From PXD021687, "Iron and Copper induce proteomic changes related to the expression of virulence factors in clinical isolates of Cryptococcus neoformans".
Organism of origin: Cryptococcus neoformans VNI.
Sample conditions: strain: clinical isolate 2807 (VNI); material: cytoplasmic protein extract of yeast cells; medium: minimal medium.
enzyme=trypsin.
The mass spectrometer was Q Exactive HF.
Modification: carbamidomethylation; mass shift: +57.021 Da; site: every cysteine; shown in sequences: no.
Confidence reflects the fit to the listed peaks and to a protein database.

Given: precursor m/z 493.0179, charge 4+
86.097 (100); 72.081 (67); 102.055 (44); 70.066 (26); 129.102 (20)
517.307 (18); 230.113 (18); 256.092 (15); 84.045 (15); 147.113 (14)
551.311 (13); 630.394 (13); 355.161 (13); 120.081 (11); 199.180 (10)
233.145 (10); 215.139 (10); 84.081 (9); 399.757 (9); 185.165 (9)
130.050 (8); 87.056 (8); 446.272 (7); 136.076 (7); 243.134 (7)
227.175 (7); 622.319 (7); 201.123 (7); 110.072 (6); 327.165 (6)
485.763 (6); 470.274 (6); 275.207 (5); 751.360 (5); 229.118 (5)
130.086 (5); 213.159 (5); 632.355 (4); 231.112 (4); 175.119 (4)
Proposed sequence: EGKPVEEVLENLDEIKK
Probability correct: 90%
Alternatives: nothing close
Chemical formula: C86H145N21O31; Precursor mass error: +0.5 ppm; From protein: D-arabinono-1,4-lactone oxidase (CNAG_06439, J9VWP3); Taxon: Cryptococcus neoformans
Marked peaks:
147.113	y(1)
275.207	y(2)
632.355	y(5)
551.311	y(9)++
129.102	y(1)-H2O
130.086	y(1)-NH3
485.763	y(8)-H2O++
622.319	b(6)-H2O
751.360	b(7)-H2O
102.055	a(1)
185.165	internal VL-CO
201.123	internal VE-CO
213.159	internal VL
215.139	internal LE-CO
229.118	internal VE
243.134	internal LE
70.066	immonium P
72.081	immonium V
84.045	immonium E-H2O
84.081	immonium K-NH3
86.097	immonium L/I
87.056	immonium N